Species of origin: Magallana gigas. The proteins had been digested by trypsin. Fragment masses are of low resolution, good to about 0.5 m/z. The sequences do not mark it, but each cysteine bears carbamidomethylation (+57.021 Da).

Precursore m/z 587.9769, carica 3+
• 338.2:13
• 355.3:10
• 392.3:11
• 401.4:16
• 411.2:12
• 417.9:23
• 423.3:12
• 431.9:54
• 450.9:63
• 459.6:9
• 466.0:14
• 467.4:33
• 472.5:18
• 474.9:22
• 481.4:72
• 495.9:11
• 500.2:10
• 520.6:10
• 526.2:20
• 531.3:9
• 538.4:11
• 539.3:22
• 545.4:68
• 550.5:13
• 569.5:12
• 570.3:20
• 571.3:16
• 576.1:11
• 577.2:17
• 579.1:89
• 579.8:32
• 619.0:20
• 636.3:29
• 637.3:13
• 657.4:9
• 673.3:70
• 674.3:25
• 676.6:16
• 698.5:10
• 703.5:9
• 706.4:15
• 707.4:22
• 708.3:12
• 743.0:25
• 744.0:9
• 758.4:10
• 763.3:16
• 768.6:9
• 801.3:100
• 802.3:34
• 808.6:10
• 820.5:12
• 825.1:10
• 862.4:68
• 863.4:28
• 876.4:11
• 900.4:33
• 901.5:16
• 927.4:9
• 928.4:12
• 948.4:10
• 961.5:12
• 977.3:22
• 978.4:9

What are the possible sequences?
LLHDQVGVVQFDTYK 0.99

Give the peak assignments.
* 801.3 = y6
* 481.4 = b9++
* 673.3 = y5
* 862.4 = b8
* 545.4 = b10++
* 450.9 = y7++
* 431.9 = b8++
* 802.3 = y6 isotope
* 900.4 = y7
* 863.4 = b8 isotope
* 674.3 = y5 isotope
* 526.2 = y4
* 619.0 = b11++
* 676.6 = b12++
* 763.3 = b7
* 901.5 = y7 isotope
* 706.4 = b6
* 961.5 = b9
* 411.2 = y3
* 808.6 = b14++
* 825.1 = y14++
* 500.2 = y8++
* 768.6 = y13++

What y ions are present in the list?
y3, y4, y5, y6, y7, y8, y13 and y14.